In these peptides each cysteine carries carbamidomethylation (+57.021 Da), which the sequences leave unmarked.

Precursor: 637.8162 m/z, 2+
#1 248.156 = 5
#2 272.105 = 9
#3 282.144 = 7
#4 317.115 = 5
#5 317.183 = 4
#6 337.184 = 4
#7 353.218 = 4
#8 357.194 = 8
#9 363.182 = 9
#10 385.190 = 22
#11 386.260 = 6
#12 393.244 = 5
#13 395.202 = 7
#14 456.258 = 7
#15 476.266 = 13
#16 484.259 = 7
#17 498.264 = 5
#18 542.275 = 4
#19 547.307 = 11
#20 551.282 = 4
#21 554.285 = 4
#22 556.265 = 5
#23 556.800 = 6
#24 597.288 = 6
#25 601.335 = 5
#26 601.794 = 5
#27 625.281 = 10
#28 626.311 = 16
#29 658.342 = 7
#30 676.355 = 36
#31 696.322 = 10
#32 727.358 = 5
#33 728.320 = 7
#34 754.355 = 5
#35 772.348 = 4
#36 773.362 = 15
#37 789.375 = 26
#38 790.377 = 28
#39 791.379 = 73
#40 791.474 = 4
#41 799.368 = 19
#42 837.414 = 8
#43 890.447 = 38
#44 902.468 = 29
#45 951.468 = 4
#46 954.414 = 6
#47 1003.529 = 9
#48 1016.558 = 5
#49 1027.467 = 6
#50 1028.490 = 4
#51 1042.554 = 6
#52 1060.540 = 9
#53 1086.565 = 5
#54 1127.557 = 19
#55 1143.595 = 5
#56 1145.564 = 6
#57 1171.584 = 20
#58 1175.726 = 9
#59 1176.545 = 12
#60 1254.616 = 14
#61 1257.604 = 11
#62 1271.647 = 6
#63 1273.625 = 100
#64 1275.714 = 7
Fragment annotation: 248.156 y2, 363.182 y3, 476.266 y4, 547.307 y5, 676.355 y6, 791.379 y7, 890.447 y8, 1003.529 y9, 1060.540 y10, 1143.595 y11, 272.105 b3, 385.190 b4, 484.259 b5, 728.320 b7, 799.368 b8, 1027.467 b10, 658.342 y6-H2O, 773.362 y7-H2O, 1042.554 y10-H2O, 357.194 a4, 353.218 internal T[Dehydrated]GLV
Rank 1: MT[Dehydrated]GLVDEAIDTK
Estimated confidence: probable
Also possible: -
Precursor mass error: -3.6 ppm; Share of listed intensity explained: 41%; Bonds covered: 10 of 11; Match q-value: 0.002; Source protein: Vinculin (VCL, P18206)

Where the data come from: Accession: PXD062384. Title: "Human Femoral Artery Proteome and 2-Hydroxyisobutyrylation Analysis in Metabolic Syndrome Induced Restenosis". Sampled organism(s): Homo sapiens. Digestion protease: trypsin. These spectra were measured on timsTOF Pro. Note that fragments of known charge are reported as if singly charged.